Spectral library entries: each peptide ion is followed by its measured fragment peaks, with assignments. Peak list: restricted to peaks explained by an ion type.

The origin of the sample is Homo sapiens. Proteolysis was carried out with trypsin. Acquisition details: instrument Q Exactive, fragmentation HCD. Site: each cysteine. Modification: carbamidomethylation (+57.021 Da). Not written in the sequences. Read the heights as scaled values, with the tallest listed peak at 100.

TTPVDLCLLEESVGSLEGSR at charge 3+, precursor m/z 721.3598
102.055: 9.70 imm E
157.097: 6.52 VG internal
175.108: 14.39 a2
175.119: 7.94 y1
203.102: 13.32 b2
243.134: 7.25 LE internal
259.093: 5.78 EE internal
312.155: 11.20 PVD internal
319.172: 16.28 y3
425.240: 6.43 PVDL internal
448.215: 15.83 y4
561.297: 10.92 y5
585.267: 9.24 PVDLC internal
648.329: 20.21 y6
698.352: 17.63 PVDLCL internal
705.351: 100.00 y7
804.420: 21.23 y8
891.452: 27.59 y9
1020.493: 15.56 y10
1149.537: 15.99 y11
1262.614: 7.06 y12
Certainty: 99%